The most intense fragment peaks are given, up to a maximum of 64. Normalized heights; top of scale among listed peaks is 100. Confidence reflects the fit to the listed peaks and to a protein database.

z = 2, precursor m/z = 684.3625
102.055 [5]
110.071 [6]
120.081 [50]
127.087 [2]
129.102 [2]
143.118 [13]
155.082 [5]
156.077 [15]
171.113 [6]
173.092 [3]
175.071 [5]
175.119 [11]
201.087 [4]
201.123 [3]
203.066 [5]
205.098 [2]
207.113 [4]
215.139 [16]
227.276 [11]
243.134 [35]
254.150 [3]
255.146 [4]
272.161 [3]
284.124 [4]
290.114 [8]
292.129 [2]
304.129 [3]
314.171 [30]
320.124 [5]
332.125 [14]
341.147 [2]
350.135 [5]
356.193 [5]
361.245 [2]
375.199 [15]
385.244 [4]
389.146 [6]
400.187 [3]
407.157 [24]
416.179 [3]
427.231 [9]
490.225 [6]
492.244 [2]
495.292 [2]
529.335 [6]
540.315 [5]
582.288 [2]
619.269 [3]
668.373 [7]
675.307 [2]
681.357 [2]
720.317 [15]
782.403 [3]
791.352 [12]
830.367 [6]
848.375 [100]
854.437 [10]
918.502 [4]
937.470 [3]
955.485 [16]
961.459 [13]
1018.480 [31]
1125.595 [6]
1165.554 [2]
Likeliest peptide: IEAVTGEGAIATVH
Conf.: 0.99
Close rivals: none
Monoisotopic mass: 1366.7092 Da
Mass error: +0.9 ppm
Share of listed intensity explained: 29%
Bonds covered: 10 of 13
Observed mass: 1366.710 Da
Specificity: one end was not made by the enzyme
Residues whose order the peaks leave open: I1-E2, G6-E7, G8-A9
Ions assigned:
102.055 [5] imm(E)
110.071 [6] imm(H)
120.081 [50] n/a
127.087 [2] n/a
129.102 [2] n/a
143.118 [13] n/a
155.082 [5] n/a
156.077 [15] y1
171.113 [6] n/a
173.092 [3] n/a
175.071 [5] n/a
175.119 [11] n/a
201.087 [4] n/a
201.123 [3] n/a
203.066 [5] n/a
205.098 [2] n/a
207.113 [4] n/a
215.139 [16] a2
227.276 [11] n/a
243.134 [35] b2
254.150 [3] AVT-H2O internal
255.146 [4] y2
272.161 [3] AVT internal
284.124 [4] n/a
290.114 [8] n/a
292.129 [2] n/a
304.129 [3] n/a
314.171 [30] b3
320.124 [5] n/a
332.125 [14] n/a
341.147 [2] n/a
350.135 [5] n/a
356.193 [5] y3
361.245 [2] n/a
375.199 [15] n/a
385.244 [4] IATV internal
389.146 [6] n/a
400.187 [3] n/a
407.157 [24] n/a
416.179 [3] n/a
427.231 [9] y4
490.225 [6] n/a
492.244 [2] n/a
495.292 [2] n/a
529.335 [6] n/a
540.315 [5] y5
582.288 [2] n/a
619.269 [3] n/a
668.373 [7] y7
675.307 [2] n/a
681.357 [2] n/a
720.317 [15] n/a
782.403 [3] n/a
791.352 [12] n/a
830.367 [6] n/a
848.375 [100] n/a
854.437 [10] y9
918.502 [4] n/a
937.470 [3] y10-H2O
955.485 [16] y10
961.459 [13] n/a
1018.480 [31] n/a
1125.595 [6] y12
1165.554 [2] n/a

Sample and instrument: Digested with trypsin. The peptide ions were fragmented by HCD.